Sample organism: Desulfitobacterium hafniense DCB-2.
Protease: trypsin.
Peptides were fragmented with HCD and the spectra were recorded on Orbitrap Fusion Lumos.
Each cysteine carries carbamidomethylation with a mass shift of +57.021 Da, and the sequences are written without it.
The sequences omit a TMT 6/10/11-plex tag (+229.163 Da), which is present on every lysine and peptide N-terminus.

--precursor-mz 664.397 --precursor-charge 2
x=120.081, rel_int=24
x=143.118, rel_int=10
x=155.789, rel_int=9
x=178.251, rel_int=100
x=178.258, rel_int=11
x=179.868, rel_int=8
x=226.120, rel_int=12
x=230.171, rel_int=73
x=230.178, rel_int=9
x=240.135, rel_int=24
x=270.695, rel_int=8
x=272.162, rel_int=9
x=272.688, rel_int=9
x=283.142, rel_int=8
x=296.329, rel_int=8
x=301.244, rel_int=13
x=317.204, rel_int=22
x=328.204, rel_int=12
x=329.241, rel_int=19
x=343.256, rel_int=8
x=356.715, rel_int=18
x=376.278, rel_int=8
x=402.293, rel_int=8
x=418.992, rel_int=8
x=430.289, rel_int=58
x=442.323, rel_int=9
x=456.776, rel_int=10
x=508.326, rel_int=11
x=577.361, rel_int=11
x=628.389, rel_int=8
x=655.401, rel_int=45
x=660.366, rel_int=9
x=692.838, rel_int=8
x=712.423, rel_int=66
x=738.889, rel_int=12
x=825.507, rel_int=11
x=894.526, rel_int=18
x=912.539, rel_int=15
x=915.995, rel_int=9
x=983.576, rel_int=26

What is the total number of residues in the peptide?
11 residues in total.

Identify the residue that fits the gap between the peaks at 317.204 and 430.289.
The residue matching the gap of 113.085 is leucine or isoleucine (L/I), residue mass 113.084.

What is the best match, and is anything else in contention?
1. SIPQGISALVN, probability 99%

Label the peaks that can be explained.
* 230.171 = tag ion
* 272.162 = int(ISA)
* 283.142 = int(PQG)
* 317.204 = b1
* 402.293 = a2
* 430.289 = b2
* 655.401 = b4
* 712.423 = b5
* 825.507 = b6
* 894.526 = b7-H2O
* 912.539 = b7
* 983.576 = b8

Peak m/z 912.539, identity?
m/z 912.539, ion b7, the first 7 residues (SIPQGIS), charge 1+.

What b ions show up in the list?
b1, b2, b4, b5, b6, b7 and b8.

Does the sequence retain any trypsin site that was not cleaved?
No, none.